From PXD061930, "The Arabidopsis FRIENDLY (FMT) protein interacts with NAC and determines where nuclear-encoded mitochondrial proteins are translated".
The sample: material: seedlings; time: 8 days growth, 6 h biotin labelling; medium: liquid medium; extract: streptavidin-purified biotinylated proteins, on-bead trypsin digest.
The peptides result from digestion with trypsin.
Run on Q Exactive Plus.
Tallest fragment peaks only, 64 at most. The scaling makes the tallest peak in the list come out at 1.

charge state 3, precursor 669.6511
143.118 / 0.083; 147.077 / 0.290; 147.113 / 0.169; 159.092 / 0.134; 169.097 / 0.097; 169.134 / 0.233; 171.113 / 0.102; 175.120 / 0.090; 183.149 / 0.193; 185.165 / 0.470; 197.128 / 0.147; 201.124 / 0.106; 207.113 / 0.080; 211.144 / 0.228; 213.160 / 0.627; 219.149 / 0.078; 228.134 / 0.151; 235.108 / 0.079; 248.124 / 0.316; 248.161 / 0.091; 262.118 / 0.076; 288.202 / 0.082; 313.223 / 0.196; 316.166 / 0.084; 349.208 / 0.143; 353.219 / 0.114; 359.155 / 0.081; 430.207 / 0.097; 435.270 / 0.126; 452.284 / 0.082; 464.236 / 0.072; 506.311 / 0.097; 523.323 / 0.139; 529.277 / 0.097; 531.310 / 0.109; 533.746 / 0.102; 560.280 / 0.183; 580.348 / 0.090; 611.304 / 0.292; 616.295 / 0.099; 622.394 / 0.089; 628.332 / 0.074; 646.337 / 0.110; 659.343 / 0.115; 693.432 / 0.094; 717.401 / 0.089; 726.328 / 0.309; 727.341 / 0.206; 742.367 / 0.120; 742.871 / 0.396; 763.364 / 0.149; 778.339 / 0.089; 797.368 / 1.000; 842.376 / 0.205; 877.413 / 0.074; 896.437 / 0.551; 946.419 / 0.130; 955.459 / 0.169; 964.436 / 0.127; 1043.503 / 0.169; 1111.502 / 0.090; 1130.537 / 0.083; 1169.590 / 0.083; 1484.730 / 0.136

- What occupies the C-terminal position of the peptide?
  Lysine, i.e. K.

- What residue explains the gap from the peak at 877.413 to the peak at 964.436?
  The match is serine (S): gap 87.023, residue mass 87.032.

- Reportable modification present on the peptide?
  The answer is no.

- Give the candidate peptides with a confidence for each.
  VSKDDAFNSFVADFDTTK - 0.99

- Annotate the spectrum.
    147.11 y1 +K
  248.16 y2 +T
  349.21 y3 +T
  464.24 y4 +D
  611.30 y5 +F
  726.33 y6 +D
  797.37 y7 +A
  896.44 y8 +V
  1043.50 y9 +F
  1130.54 y10 +S
  616.30 b6
  763.36 b7 +F
  877.41 b8 +N
  964.44 b9 +S
  1111.50 b10 +F
  169.10 b2-H2O
  946.42 b9-H2O
  359.16 int KDD

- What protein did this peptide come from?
  non-specific serine/threonine protein kinase (C24_LOCUS9561, A0A5S9X3M0), residues 449 to 466 (shared; other genes: 2).

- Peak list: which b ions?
  b6, b7, b8, b9 and b10.

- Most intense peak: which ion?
  What appears at m/z 797.368 is y7, namely the last 7 residues (ADFDTTK), charge 1+.

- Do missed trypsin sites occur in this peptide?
  Cleavage was missed after K3, for a total of 1.